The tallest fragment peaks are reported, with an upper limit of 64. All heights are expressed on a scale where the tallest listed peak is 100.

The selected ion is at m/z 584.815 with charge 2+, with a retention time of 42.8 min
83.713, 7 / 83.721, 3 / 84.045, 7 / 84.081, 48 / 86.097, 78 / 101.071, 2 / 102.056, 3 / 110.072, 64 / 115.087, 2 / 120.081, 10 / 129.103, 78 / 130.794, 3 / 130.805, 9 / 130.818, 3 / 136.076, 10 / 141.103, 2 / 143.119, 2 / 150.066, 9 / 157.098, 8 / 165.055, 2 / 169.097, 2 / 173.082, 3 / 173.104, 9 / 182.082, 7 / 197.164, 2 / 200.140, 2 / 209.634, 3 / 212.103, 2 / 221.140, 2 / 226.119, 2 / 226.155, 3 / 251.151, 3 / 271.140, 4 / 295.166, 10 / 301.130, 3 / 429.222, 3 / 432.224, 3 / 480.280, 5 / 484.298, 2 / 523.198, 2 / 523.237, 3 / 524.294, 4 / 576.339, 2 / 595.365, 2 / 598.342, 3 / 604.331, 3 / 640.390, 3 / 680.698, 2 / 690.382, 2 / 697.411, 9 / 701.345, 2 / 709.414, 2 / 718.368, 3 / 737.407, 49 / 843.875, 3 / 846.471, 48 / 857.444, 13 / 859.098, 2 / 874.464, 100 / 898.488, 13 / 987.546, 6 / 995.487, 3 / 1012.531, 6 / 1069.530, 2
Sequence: GVNPRVNHLY
Posterior probability: 0.99
PTMs: none; Chemical formula: C52H81N17O14; Calculated monoisotopic mass: 1167.6149 Da; Backbone bonds with an ion: 6 of 9; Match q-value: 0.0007; Source protein: Plastin-2 (LCP1, P13796); Protein positions: 408-417; Protein's organism: Homo sapiens; Observed mass: 1167.615 Da; Stretches of unproven order: G1-V2, P4-R5, V6-N7
Peak assignments:
874.46  b8
129.10  a2
86.10  immonium L/I
110.07  immonium H
737.41  b7
846.47  a8
857.44  b8-NH3
898.49  y7
136.08  immonium Y
295.17  y2
157.10  b2
182.08  y1
987.55  b9
1012.53  y8
524.29  b5
271.14  b3
251.15  internal-HL
604.33  internal-PRVNH
429.22  b8-NH3²⁺
432.22  y3
709.41  a7
212.10  internal-NP

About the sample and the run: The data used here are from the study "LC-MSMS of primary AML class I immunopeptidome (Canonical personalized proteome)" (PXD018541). The sample was obtained from Homo sapiens. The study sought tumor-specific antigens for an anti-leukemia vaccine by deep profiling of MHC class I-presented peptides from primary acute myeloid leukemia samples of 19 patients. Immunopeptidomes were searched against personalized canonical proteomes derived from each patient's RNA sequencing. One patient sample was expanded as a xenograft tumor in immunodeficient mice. Sample details: material: leukemic blasts; clinical group: acute myeloid leukemia; extract: MHC class I peptides. The peptides went into the measurement without being digested by a protease. Measurements were performed with Q Exactive HF as the instrument.